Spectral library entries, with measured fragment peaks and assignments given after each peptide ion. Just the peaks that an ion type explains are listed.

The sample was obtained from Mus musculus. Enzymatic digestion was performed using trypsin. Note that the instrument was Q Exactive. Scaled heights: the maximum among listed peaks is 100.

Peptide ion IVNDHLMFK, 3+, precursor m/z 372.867
    110.072; 33 [imm. H]
    120.081; 47 [imm. F]
    129.102; 72 [y1-H2O]
    130.086; 58 [y1-NH3]
    147.113; 81 [y1]
    185.165; 79 [a2]
    253.093; 12 [internal DH]
    294.182; 49 [y2]
    327.202; 16 [b3]
    338.186; 23 [y5++]
    367.135; 30 [internal NDH]
    395.699; 21 [y6++]
    425.223; 26 [y3]
    444.208; 37 [y7-NH3++]
    452.721; 100 [y7++]
    466.205; 16 [internal VNDH]
    480.219; 26 [internal NDHL]
    493.744; 19 [y8-NH3++]
    502.255; 98 [y8++]
    538.306; 23 [y4]
    579.287; 23 [b5]
    675.366; 28 [y5]
    790.392; 33 [y6]
    904.435; 37 [y7]
Confidence in the match: firm

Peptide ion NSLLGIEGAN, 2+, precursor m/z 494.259
    101.071; 2 [internal GA-CO]
    102.055; 7 [imm. E]
    116.034; 2 [y1-NH3]
    129.066; 4 [internal GA]
    133.061; 100 [y1]
    143.118; 3 [internal LG-CO]
    171.112; 4 [internal LG]
    174.087; 5 [a2]
    184.071; 2 [b2-H2O]
    187.071; 10 [y2-NH3]
    199.181; 2 [internal LL-CO]
    202.082; 12 [b2]
    204.098; 11 [y2]
    227.175; 2 [internal LL]
    240.098; 3 [internal EGA-H2O]
    243.135; 2 [internal IE]
    258.108; 6 [internal EGA]
    261.119; 5 [y3]
    284.196; 2 [internal LLG]
    287.172; 5 [a3]
    297.156; 7 [b3-H2O]
    300.154; 3 [internal GIE]
    315.166; 22 [b3]
    372.150; 3 [y4-H2O]
    390.162; 6 [y4]
    413.240; 2 [internal LGIE]
    428.255; 2 [b4]
    457.275; 2 [a5]
    468.246; 4 [b5-NH3]
    485.271; 7 [b5]
    570.360; 2 [a6]
    581.331; 2 [b6-NH3]
    598.357; 3 [b6]
Confidence in the match: firm

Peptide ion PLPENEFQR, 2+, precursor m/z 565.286
    101.071; 5 [imm. Q]
    102.055; 4 [imm. E]
    112.087; 1 [imm. R-NH3]
    120.081; 8 [imm. F]
    175.119; 8 [y1]
    183.149; 83 [a2]
    199.108; 7 [internal PE-CO]
    211.144; 27 [b2]
    227.102; 9 [internal PE]
    303.177; 2 [y2]
    341.146; 2 [internal PEN]
    450.246; 5 [y3]
    460.217; 70 [y7++]
    470.190; 2 [internal PENE]
    516.758; 5 [y8++]
    579.290; 3 [y4]
    693.331; 16 [y5]
    822.375; 12 [y6]
    902.403; 3 [y7-NH3]
    919.427; 100 [y7]
    1032.510; 4 [y8]
Confidence in the match: firm

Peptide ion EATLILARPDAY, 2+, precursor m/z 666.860
    102.056; 11 [a1]
    136.076; 15 [imm. Y]
    173.092; 16 [a2]
    182.081; 7 [y1]
    183.076; 11 [b2-H2O]
    187.144; 16 [internal TL-CO]
    201.087; 17 [b2]
    215.139; 14 [internal TL]
    284.124; 35 [b3-H2O]
    302.133; 28 [b3]
    387.223; 8 [a4]
    397.209; 25 [b4-H2O]
    415.220; 17 [b4]
    465.202; 12 [y4]
    510.294; 7 [b5-H2O]
    528.301; 7 [b5]
    621.295; 14 [y5]
    692.333; 49 [y6]
    805.419; 100 [y7]
    868.519; 11 [b8]
    918.504; 66 [y8]
    1031.590; 31 [y9]
    1132.630; 11 [y10]
Confidence in the match: firm

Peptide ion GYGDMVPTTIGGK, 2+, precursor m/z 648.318
    104.053; 11 [imm. M]
    129.102; 9 [y1-H2O]
    136.076; 36 [imm. Y]
    147.113; 8 [y1]
    193.097; 69 [a2]
    221.092; 20 [b2]
    261.156; 14 [y3]
    278.114; 3 [b3]
    304.098; 8 [internal GDM]
    374.240; 8 [y4]
    393.142; 9 [b4]
    475.289; 6 [y5]
    524.183; 3 [b5]
    576.335; 3 [y6]
    673.387; 100 [y7]
    772.457; 22 [y8]
    1018.530; 4 [y10]
    1075.540; 21 [y11]
Confidence in the match: firm

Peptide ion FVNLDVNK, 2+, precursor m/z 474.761
    120.081; 100 [imm. F]
    129.102; 17 [y1-H2O]
    130.086; 5 [y1-NH3]
    147.113; 14 [y1]
    219.149; 59 [a2]
    228.135; 10 [internal NL]
    244.129; 3 [y2-NH3]
    247.145; 11 [b2]
    261.156; 16 [y2]
    343.161; 10 [internal NLD]
    360.224; 8 [y3]
    588.332; 6 [y5]
    685.348; 5 [y6-NH3]
    702.377; 39 [y6]
    801.452; 10 [y7]
Confidence in the match: firm